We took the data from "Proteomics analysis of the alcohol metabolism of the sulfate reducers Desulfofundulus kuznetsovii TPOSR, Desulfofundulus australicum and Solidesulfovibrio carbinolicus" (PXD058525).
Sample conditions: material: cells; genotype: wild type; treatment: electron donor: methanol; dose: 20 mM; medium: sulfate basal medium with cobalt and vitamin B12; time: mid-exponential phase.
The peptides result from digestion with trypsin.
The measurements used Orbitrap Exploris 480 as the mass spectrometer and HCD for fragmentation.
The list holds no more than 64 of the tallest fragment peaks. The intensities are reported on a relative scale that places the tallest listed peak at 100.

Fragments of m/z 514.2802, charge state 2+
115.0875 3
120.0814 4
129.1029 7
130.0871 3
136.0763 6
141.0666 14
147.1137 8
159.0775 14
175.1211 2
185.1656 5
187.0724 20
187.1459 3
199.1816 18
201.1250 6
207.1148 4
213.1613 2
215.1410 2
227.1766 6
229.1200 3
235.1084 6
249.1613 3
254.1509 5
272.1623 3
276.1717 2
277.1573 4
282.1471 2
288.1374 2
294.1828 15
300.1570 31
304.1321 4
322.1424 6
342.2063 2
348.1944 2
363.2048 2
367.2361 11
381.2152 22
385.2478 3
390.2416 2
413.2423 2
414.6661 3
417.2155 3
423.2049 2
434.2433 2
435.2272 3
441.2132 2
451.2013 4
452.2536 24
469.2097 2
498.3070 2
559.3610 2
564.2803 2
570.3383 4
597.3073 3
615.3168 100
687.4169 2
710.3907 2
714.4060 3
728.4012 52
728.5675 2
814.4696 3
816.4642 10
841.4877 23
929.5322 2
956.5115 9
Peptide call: ADLIYASFK
Confidence: near certain, 99%
Other contenders: none found
Calculated monoisotopic mass: 1026.5386 Da
Backbone bonds with an ion: 8 of 8
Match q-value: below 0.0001
Marked peaks: y5 615.3168; y6 728.4012; b3 300.1570; y4 452.2536; y7 841.4877; y3 381.2152; b2 187.0724; int(LI-CO) 199.1816; y2 294.1828; a2 159.0775; y8 956.5115; y1 147.1137; y1-H2O 129.1029; int(LI) 227.1766; int(YAS) 322.1424; int(DL-CO) 201.1250; immonium Y 136.0763; int(YA) 235.1084; int(YAS-H2O) 304.1321; immonium F 120.0814; int(YA-CO) 207.1148; y2-NH3 277.1573; int(DL) 229.1200; y5-H2O 597.3073; y1-NH3 130.0871; y4-NH3 435.2272; a4 385.2478; a3 272.1623; int(IYA) 348.1944; y4-H2O 434.2433; int(LIY) 390.2416; y2-H2O 276.1717; y6-H2O 710.3907; int(DLI) 342.2063; int(YASF) 469.2097; y3-H2O 363.2048; b3-H2O 282.1471; b4 413.2423